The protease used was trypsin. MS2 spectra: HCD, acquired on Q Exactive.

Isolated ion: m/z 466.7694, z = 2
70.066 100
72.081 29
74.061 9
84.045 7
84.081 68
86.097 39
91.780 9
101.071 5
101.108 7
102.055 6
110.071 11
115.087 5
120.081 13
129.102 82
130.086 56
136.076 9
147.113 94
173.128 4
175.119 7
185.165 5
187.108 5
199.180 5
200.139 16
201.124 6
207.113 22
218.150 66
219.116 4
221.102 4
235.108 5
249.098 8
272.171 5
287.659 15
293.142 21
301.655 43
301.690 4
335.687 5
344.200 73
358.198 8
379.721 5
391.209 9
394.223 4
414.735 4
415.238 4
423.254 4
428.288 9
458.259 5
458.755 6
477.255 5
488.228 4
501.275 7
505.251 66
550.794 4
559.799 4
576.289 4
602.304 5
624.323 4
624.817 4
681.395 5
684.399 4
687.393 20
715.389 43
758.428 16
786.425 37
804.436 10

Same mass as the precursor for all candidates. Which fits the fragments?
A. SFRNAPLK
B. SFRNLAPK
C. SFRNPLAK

It's C: SFRNPLAK. For the b and y ions, the match counts are 8 for A, 7 for B and 12 for C.

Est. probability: 99%
Peaks accounted for: 70.066 [imm. P]; 147.113 [y1]; 129.102 [y1-H2O]; 84.081 [imm. K-NH3]; 505.251 [b4]; 218.150 [y2]; 130.086 [y1-NH3]; 301.655 [b5++]; 715.389 [b6]; 86.097 [imm. L/I]; 786.425 [b7]; 207.113 [a2]; 293.142 [b5-NH3++]; 687.393 [a6]; 758.428 [a7]; 200.139 [y2-H2O]; 120.081 [imm. F]; 428.288 [y4]; 391.209 [b3]; 358.198 [b6++]; 101.108 [imm. K]; 201.124 [y2-NH3]; 235.108 [b2]; 477.255 [a4]; 602.304 [b5]; 458.259 [prec-NH3++]; 423.254 [y7++]; 415.238 [y7-NH3++ M+1]; 488.228 [b4-NH3]; 414.735 [y7-NH3++]